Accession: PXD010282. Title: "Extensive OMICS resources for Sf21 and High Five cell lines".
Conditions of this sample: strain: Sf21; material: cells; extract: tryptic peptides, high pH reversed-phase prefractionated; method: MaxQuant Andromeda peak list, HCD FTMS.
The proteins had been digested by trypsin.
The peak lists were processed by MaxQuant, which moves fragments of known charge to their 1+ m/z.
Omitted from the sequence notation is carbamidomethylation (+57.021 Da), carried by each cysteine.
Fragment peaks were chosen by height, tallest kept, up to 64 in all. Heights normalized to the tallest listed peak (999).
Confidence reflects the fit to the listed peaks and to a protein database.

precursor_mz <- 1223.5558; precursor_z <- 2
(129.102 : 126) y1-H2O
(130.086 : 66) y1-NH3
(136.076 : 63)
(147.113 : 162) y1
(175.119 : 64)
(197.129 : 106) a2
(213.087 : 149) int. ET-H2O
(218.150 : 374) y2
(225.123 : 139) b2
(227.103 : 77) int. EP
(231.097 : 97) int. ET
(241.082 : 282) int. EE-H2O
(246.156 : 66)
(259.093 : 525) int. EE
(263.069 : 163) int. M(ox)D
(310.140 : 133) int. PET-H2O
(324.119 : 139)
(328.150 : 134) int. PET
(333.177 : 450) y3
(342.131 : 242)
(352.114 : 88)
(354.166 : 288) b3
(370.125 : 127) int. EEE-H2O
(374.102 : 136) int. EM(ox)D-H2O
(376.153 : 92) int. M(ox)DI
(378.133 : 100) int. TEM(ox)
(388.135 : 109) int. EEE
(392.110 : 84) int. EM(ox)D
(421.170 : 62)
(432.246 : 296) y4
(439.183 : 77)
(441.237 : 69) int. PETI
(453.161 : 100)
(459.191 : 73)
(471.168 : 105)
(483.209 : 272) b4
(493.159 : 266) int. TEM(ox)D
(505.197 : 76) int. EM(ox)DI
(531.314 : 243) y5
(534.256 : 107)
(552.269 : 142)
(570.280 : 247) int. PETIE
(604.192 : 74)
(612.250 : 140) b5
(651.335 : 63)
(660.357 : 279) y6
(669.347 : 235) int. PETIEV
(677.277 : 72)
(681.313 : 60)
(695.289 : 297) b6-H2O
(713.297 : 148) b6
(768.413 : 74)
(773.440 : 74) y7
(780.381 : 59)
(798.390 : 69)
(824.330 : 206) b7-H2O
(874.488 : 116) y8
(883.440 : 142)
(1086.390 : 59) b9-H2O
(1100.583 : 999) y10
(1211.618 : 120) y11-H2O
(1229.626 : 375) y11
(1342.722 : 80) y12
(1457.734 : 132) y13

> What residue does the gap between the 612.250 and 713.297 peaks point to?
With a residue mass of 101.048, threonine (T) matches the gap of 101.047.

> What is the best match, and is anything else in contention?
(pyro)-QLEEETEM(ox)DIEPETIEVVDAK (prob. 99%)

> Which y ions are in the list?
y1, y2, y3, y4, y5, y6, y7, y8, y10, y11, y12 and y13.

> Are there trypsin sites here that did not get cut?
No.

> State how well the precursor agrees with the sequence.
Referenced to the computed m/z of 1223.5569, the error is -0.9 ppm.

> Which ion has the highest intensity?
The peak at m/z 1100.583 is y10: the last 10 residues (PETIEVVDAK), charge 1+.